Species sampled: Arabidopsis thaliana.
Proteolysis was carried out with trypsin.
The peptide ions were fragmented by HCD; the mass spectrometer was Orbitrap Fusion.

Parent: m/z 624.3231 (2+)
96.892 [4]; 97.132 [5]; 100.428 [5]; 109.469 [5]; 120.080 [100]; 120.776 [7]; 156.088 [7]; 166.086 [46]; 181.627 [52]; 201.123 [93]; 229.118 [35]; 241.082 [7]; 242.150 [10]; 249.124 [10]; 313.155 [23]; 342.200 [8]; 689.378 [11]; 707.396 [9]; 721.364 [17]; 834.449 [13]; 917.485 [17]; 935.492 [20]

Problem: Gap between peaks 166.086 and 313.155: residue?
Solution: A difference of 147.069 is observed; it matches phenylalanine (F), residue mass 147.068.

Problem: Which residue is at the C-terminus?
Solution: F, phenylalanine.

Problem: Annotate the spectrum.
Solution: y1 +F (166.09), y2 +F (313.16), b2 +DL (229.12), b3 +I (342.20), b6 +QNH (721.36), b7 +L (834.45), b8 +T (935.49), b8-H2O (917.49), a2 (201.12), int. IQ (242.15), int. TF (249.12), F immonium (120.08)

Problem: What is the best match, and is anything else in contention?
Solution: {"DLIQNHLTFF": 0.99}

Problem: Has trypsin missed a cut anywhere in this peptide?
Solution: No.

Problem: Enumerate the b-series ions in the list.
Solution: b2, b3, b6, b7 and b8.

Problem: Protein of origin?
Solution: Leucine--tRNA ligase, cytoplasmic (At1g09620, F4I116), residues 677 to 686; number of other genes with the same peptide: 5.

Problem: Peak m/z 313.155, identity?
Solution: The signal at m/z 313.155 corresponds to y2, namely the last 2 residues (FF), charge 1+.